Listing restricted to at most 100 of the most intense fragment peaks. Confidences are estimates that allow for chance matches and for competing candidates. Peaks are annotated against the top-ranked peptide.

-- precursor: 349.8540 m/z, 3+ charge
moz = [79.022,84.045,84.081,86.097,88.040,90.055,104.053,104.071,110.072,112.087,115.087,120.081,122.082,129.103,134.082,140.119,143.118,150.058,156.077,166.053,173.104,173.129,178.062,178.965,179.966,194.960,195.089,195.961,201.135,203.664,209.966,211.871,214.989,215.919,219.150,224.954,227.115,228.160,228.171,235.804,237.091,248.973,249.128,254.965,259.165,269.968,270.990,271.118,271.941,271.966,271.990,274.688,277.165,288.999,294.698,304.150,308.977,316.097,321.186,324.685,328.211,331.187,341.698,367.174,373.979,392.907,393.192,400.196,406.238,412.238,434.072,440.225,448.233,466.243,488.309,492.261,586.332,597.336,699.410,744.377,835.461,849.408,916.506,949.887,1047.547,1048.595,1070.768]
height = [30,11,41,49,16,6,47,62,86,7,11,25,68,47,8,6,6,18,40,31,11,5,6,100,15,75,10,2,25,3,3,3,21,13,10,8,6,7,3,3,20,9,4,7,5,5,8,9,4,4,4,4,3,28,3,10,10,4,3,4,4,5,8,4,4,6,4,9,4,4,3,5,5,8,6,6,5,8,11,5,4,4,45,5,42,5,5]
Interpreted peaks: y1 at 150.058 | y2 at 237.091 | y3 at 393.192 | y4 at 492.261 | y5^2 at 324.685 | b4 at 400.196 | b7^2 at 406.238 | b3-18^2 at 134.082 | parent at 1047.547 | D immonium at 88.040 | M immonium at 104.053 | R-17 immonium at 112.087
Shortlist:
1) GARDRVRSM	probable
Modifications: none
Chemical formula: C40H74N18O13S
Matched intensity: 14%
Protein's organism: Homo sapiens
Order not shown by the fragments: G1-D4

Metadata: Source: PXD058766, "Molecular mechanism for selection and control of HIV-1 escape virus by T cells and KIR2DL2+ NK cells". Species listed for the study: Homo sapiens and Human immunodeficiency virus 1. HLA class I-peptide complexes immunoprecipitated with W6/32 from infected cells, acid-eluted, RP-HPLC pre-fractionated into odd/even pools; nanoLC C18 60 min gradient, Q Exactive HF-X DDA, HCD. Sample conditions: strain: CD4.221-C*12:02; material: B lymphoblastoid cells; treatment: HIV-1 NL4-3 PolV472A infection; genotype: virus Pol V472A mutant; time: 3 days post infection; extract: HLA class I peptides (W6/32 immunoprecipitation); fraction: odd fraction pool. Protease: none.